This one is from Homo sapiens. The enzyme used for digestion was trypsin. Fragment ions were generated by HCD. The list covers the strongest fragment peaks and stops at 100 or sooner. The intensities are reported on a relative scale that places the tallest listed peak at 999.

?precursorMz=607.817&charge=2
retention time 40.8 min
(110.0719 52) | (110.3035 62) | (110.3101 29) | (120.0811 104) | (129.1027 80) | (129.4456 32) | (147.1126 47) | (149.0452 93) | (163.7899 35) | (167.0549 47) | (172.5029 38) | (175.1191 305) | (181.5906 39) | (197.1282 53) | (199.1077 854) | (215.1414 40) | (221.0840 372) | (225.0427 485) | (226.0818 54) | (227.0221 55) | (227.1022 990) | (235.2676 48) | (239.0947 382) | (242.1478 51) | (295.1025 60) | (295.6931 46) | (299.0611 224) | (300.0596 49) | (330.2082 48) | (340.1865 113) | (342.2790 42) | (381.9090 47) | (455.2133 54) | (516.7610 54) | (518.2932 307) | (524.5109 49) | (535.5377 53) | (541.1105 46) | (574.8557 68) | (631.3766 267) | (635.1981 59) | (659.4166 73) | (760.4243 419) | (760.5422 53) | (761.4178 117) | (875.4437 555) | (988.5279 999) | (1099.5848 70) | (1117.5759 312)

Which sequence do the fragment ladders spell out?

The 2+ precursor at m/z 607.817 corresponds to a neutral mass of 1213.619 Da.

y ions in order from the C-terminus, measured from water plus a proton (19.018):
y1 175.1191: +156.1013 = R
y(n) 518.2932: +343.1741 = a stretch of undetermined residues
y(n) 631.3766: +113.0834 = L/I
y(n) 760.4243: +129.0477 = E
y(n) 875.4437: +115.0194 = D
y(n) 988.5279: +113.0842 = L/I
y(n) 1117.5759: +129.0480 = E
Beyond the last y ion, up to the whole peptide (MH+): 97.05 = P

Start at 1.007 (a proton) and follow the b series from the N-terminus:
b2 227.1022: +226.0949 = maybe E + P; order not shown
b3 340.1865: +113.0843 = L/I
b4 455.2133: +115.0268 = D

So far the sequence reads PELDEL{343.1741}R, with masses in place of the unread parts. L is written for L/I.

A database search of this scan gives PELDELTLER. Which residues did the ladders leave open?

TLE weighs 343.174, for the gap of 343.1741.
Its calculated mass is 1213.619 Da, and the precursor gives 1213.619.

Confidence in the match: very high
Peak assignments: 175.1191 y1, 518.2932 y4, 631.3766 y5, 760.4243 y6, 875.4437 y7, 988.5279 y8, 1117.5759 y9, 227.1022 b2, 340.1865 b3, 455.2133 b4, 199.1077 a2